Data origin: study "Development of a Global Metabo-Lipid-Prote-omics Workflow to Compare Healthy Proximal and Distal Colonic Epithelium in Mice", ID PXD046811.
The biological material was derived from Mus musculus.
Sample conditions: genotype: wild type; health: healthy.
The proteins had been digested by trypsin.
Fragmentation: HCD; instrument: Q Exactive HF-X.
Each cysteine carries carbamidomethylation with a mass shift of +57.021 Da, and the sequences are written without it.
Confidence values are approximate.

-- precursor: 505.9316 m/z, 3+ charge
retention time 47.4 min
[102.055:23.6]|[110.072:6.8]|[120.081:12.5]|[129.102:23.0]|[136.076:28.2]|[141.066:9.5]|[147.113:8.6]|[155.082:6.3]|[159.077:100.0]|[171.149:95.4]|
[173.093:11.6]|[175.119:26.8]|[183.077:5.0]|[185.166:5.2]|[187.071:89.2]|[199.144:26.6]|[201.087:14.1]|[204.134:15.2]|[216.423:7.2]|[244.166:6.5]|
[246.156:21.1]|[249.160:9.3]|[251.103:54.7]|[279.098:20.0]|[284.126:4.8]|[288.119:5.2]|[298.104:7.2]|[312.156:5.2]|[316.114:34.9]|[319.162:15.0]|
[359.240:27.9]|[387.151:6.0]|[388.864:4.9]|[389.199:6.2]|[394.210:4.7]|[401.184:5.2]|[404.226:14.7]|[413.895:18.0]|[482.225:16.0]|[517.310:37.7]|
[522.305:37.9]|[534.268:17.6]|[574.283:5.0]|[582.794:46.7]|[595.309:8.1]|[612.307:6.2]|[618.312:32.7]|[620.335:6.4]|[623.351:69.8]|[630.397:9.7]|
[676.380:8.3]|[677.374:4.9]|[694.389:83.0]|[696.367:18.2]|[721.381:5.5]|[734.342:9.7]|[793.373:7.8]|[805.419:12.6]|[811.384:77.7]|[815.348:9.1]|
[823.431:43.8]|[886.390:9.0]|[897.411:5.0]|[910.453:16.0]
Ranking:
- AKADAGGEDAILQTR (90%)
Formula: C62H106N20O24
Monoisotopic mass: 1514.7689 Da
Backbone bonds with an ion: 5 of 14
Protein: Ubiquitin-like-conjugating enzyme ATG3 (Atg3, Q9CPX6)
Residues: 184-198
Taxon: Mus musculus
Measured neutral mass: 1514.773 Da
Peak labels:
- 102.055: E immonium
- 175.119: y1
- 404.226: y3
- 517.310: y4
- 630.397: y5
- 815.348: b9
- 886.390: b10
Likely interfering peptide: DAEATYLAR (2+, m/z 505.25): b2 187.071, y2 246.156, b3 316.114, y3 359.240, b4 387.151, y4 522.305, y5 623.351, y6 694.389, y7 823.431